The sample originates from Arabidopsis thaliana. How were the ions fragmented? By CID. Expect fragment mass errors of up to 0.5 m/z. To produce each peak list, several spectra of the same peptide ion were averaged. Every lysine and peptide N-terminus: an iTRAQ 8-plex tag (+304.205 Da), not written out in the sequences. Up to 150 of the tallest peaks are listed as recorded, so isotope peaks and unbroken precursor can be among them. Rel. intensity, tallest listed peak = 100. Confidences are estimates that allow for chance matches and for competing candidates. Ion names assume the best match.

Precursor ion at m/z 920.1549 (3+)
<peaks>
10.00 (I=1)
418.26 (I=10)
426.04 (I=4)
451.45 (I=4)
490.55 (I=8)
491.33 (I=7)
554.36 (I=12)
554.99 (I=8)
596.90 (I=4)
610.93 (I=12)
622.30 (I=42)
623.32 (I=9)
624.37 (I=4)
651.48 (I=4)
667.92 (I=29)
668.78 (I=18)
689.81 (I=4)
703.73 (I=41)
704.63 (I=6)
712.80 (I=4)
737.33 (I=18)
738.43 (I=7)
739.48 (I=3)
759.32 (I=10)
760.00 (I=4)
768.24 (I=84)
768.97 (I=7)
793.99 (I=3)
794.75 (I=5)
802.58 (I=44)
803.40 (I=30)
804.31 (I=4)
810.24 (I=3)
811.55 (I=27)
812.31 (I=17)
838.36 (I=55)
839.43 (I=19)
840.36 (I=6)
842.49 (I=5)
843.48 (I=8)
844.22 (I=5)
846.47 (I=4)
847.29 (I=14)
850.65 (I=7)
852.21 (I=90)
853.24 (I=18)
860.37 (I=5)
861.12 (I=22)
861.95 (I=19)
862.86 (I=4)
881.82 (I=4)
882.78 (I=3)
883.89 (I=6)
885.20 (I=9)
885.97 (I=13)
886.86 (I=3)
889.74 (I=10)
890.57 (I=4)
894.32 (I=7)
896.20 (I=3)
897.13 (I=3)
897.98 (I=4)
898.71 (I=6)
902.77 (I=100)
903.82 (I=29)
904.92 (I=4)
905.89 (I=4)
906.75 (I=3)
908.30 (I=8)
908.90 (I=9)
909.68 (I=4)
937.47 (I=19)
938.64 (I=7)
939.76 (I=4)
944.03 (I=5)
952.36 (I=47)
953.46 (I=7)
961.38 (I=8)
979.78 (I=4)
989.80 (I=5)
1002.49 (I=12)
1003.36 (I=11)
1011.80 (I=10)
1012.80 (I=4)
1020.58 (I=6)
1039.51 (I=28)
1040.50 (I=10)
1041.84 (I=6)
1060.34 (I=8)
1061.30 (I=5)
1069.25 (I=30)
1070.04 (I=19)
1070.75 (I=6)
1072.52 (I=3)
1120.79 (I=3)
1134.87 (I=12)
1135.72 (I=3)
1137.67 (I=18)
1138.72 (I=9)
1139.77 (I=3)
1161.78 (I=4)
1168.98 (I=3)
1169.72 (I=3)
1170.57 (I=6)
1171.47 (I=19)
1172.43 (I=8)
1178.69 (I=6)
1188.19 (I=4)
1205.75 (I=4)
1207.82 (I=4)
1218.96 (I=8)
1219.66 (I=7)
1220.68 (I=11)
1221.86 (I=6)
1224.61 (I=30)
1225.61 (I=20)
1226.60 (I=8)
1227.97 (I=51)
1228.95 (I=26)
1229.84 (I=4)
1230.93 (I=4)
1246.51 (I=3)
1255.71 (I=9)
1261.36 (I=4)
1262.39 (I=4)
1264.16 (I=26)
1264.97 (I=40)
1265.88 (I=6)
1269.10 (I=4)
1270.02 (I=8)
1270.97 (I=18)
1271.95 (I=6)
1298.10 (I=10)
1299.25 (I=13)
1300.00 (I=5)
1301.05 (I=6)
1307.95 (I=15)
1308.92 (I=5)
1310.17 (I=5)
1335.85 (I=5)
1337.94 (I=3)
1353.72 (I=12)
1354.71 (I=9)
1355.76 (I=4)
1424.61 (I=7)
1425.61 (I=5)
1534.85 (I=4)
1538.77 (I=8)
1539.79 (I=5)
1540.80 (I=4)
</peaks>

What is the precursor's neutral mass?
It comes to 2757.443 Da, via (m/z − 1.00728) × 3.

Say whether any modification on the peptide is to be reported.
None to report.

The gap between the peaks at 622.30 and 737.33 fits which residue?
That is a gap of 115.03, so it matches aspartate (D) (residue mass 115.03).

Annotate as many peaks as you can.
622.30 -> y6 | 737.33 -> y7 | 838.36 -> y8 | 937.47 -> y9 | 1137.67 -> y11 | 1224.61 -> y12 | 1353.72 -> y13 | 1424.61 -> y14 | 712.80 -> y14++ | 1538.77 -> y15 | 1171.47 -> y19++ | 418.26 -> b1 | 850.65 -> b2 | 979.78 -> b3 | 490.55 -> b3++ | 554.36 -> b4++ | 1220.68 -> b5 | 610.93 -> b5++ | 667.92 -> b6++ | 703.73 -> b7++ | 1534.85 -> b8 | 768.24 -> b8++ | 811.55 -> b9++ | 861.12 -> b10++ | 961.38 -> b12++ | 1011.80 -> b13++ | 1069.25 -> b14++ | 1134.87 -> b15++ | 1264.16 -> b18++ | 852.21 -> b10-H2O++ | 902.77 -> b11-H2O++ | 952.36 -> b12-H2O++ | 623.32 -> y6 isotope | 738.43 -> y7 isotope | 839.43 -> y8 isotope | 938.64 -> y9 isotope | 1138.72 -> y11 isotope | 1221.86 -> b5 isotope | 1225.61 -> y12 isotope | 1354.71 -> y13 isotope | 1425.61 -> y14 isotope | 1539.79 -> y15 isotope

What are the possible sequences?
IKEQLNAESVTVTDMSGDGR
Estimated probability: 99%

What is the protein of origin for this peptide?
Protein BOLA4, chloroplastic/mitochondrial (BOLA4, Q9LF68), residues 109 to 128.